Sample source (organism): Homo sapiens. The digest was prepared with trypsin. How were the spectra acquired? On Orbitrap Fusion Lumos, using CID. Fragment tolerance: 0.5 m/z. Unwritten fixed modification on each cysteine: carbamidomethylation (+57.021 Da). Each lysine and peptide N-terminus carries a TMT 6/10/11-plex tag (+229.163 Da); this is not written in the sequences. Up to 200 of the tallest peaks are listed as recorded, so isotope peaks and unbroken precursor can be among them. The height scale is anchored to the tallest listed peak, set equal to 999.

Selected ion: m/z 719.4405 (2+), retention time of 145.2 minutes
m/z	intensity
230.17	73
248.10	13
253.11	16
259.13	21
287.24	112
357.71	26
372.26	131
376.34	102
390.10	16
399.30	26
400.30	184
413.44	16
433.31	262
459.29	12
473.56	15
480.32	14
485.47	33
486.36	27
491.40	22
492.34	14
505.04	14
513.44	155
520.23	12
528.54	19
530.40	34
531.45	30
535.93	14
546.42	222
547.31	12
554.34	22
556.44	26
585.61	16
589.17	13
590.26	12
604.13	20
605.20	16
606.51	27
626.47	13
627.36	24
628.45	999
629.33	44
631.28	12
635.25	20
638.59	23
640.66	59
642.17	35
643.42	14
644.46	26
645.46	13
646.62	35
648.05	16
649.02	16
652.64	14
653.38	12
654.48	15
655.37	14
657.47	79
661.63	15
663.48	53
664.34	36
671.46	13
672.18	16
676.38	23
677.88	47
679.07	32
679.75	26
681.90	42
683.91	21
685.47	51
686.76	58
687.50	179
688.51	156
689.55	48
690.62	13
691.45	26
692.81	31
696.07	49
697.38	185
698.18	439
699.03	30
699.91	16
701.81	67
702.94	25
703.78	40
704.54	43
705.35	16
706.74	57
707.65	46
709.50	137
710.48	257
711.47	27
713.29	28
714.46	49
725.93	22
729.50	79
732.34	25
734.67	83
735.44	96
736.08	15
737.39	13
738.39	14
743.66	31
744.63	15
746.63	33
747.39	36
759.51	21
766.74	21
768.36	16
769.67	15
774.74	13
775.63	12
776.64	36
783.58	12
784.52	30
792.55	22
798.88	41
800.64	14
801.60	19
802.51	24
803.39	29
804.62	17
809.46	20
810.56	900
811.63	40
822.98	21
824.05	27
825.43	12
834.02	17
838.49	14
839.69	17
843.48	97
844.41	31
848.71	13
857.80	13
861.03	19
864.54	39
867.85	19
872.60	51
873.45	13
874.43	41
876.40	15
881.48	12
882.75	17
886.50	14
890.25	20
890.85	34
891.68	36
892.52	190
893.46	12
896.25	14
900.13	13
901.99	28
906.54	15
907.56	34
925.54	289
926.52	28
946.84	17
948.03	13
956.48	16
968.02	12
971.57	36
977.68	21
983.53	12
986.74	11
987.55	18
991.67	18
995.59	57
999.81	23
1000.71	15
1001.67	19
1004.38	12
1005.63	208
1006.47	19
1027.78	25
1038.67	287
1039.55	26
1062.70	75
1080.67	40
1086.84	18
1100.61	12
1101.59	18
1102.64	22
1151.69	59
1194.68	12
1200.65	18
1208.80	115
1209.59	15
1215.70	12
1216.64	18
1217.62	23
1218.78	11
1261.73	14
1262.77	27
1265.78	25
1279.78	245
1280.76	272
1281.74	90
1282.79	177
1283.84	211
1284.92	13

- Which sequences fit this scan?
  GILDTYLGK
ID confidence: 0.99

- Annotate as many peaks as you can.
  y1 376.34
y2 433.31
y3 546.42
y4 709.50
y5 810.56
y6 925.54
y7 1038.67
y8 1151.69
b1 287.24
b2 400.30
b3 513.44
b4 628.45
b5 729.50
b6 892.52
b7 1005.63
b8 1062.70
y5-H2O 792.55
y6-H2O 907.56
a2 372.26
a3 485.47
a7 977.68
parent-H2O++ 710.48
y3 isotope 547.31
b4 isotope 629.33
y5 isotope 811.63
b6 isotope 893.46
y6 isotope 926.52
b7 isotope 1006.47
y7 isotope 1039.55